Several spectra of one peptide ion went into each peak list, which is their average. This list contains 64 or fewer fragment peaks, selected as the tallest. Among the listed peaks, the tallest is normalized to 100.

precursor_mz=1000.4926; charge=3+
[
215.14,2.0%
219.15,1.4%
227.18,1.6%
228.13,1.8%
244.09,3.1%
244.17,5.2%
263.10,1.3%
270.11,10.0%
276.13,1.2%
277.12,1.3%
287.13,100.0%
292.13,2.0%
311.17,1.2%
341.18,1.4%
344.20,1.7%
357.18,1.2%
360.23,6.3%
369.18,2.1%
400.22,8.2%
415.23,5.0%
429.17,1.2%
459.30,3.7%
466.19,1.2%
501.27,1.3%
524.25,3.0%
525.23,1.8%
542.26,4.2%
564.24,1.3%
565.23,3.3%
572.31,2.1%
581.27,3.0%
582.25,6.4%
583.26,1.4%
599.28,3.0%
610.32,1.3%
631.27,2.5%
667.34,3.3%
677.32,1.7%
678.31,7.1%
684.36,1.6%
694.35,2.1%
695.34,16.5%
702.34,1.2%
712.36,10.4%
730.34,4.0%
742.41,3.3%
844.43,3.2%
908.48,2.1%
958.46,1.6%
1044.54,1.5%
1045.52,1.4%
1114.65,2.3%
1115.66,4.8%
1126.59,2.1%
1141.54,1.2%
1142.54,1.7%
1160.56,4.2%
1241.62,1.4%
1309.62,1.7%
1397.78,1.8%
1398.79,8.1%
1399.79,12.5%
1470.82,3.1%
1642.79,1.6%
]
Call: EANNLGIPVFAIVDTNSDPDGVDFVIPGN, very likely
Modified residues: none | Theoretical neutral mass: 2998.4560 Da | Bond coverage: 8 of 28 | Source protein: Small ribosomal subunit protein uS2 (rpsB, P0A7V0) | Position in protein: 175-203
Fragment assignments: [(287.13, "y3"), (695.34, "b7-NH3"), (712.36, "b7"), (270.11, "y3-NH3"), (400.22, "y4"), (582.25, "b6-NH3"), (360.23, "int FVI"), (415.23, "int PVFA"), (542.26, "b5"), (524.25, "b5-H2O"), (581.27, "b6-H2O"), (599.28, "b6"), (631.27, "int PDGVDF"), (1126.59, "b11"), (369.18, "int PDGV"), (694.35, "b7-H2O"), (908.48, "b9"), (228.13, "int NL"), (525.23, "b5-NH3"), (344.20, "int PVF"), (684.36, "a7"), (583.26, "b6-NH3 isotope"), (263.10, "int DF"), (429.17, "b4")]

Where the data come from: The analysed material came from Escherichia coli. For these spectra the fragmentation method was HCD.